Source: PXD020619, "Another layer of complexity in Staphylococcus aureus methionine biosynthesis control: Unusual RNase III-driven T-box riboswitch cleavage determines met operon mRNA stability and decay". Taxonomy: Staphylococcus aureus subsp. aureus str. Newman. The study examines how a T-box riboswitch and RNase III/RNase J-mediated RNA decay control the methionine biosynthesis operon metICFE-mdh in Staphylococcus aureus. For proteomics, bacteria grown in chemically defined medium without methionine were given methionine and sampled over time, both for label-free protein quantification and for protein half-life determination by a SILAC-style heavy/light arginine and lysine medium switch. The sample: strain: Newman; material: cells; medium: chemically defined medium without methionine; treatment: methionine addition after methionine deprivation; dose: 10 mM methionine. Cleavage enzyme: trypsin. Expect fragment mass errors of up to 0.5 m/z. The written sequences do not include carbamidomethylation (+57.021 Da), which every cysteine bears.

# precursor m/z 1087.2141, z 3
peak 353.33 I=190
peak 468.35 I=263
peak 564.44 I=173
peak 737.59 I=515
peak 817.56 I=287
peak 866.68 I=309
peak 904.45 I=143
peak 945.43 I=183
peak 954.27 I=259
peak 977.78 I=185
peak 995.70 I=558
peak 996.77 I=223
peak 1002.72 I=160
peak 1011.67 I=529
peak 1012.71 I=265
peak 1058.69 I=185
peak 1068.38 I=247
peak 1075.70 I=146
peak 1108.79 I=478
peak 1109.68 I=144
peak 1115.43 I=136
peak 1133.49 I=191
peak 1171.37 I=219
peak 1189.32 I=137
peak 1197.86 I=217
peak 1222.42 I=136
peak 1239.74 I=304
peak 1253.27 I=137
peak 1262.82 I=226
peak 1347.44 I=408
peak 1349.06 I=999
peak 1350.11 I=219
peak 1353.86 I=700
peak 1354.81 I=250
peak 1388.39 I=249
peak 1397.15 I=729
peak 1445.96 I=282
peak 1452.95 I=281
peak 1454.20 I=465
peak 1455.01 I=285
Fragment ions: [(353.33, "y3 +PTK[+8.0142]"), (468.35, "y4 +D"), (737.59, "y7 +GIV"), (866.68, "y8 +E"), (995.70, "y9 +E"), (1108.79, "y10 +L"), (1239.74, "y11 +M"), (1353.86, "y12 +N"), (1452.95, "y13 +V"), (1222.42, "y22++"), (1349.06, "y25++ +PGV"), (564.44, "b5"), (817.56, "b8 +PGV"), (904.45, "b17++"), (954.27, "b18++ +V"), (1133.49, "b21++ +NML"), (1197.86, "b22++ +E"), (1347.44, "b25++ +EGI"), (1397.15, "b26++ +V"), (1454.20, "b27++ +D"), (1253.27, "b23-H2O++"), (996.77, "y9 isotope"), (1109.68, "y10 isotope"), (1354.81, "y12 isotope")]
Likeliest peptide: LK[+8.0142]NAEPGVGFNAATNEWVNMLEEGIVDPTK[+8.0142]
Match probability: 0.90
Modified residues: a heavy SILAC label on K2 and a heavy SILAC label on K30 | Precursor error: +0.1 ppm | Bonds covered: 12 of 29 | Observed mass: 3258.620 Da